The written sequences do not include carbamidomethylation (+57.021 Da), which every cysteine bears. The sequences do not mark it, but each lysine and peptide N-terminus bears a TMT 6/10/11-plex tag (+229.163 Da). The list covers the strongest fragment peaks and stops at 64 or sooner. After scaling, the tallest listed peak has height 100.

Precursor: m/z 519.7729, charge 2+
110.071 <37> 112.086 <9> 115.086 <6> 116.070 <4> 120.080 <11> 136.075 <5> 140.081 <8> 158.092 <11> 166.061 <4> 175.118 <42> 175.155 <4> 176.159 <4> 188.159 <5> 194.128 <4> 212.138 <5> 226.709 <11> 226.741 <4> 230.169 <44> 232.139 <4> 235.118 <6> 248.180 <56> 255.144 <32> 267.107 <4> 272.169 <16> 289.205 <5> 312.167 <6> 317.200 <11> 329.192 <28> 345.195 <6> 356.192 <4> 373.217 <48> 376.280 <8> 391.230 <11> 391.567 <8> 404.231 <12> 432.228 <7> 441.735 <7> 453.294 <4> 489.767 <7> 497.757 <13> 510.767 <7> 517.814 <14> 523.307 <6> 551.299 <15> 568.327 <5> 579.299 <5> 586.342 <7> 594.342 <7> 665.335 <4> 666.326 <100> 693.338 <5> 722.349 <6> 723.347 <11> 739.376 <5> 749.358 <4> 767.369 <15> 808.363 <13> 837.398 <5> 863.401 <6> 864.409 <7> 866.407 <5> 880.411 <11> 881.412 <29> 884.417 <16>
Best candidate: SSFDTPR [high, 99%]
Modifications: only the fixed ones
Molecular formula: C42[13C]4H72N11[15N]O15
Calculated mass: 1037.5345 Da
Precursor mass error: -3.1 ppm
Share of listed intensity explained: 48%
Bond coverage: 6 of 6
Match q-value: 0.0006
Measured neutral mass: 1037.531 Da
Order taken from the database: none
Fragment assignments: 666.326 -> b4, 373.217 -> y3, 230.169 -> whole tag, 175.118 -> y1, 255.144 -> y2-NH3, 272.169 -> y2, 767.369 -> b5, 551.299 -> b3, 404.231 -> b2, 317.200 -> b1, 158.092 -> y1-NH3, 120.080 -> Imm-F, 112.086 -> Imm-R-NH3, 510.767 -> precursor-H2O++, 722.349 -> y6, 523.307 -> a3, 289.205 -> a1, 739.376 -> a5, 749.358 -> b5-H2O, 356.192 -> y3-NH3

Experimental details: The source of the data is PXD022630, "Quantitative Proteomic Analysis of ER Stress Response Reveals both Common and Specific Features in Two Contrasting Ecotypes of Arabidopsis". Organism: Arabidopsis thaliana. The sample: material: whole seedlings. Protein digestion was performed with trypsin. Mass spectrometer Q Exactive, fragmentation HCD.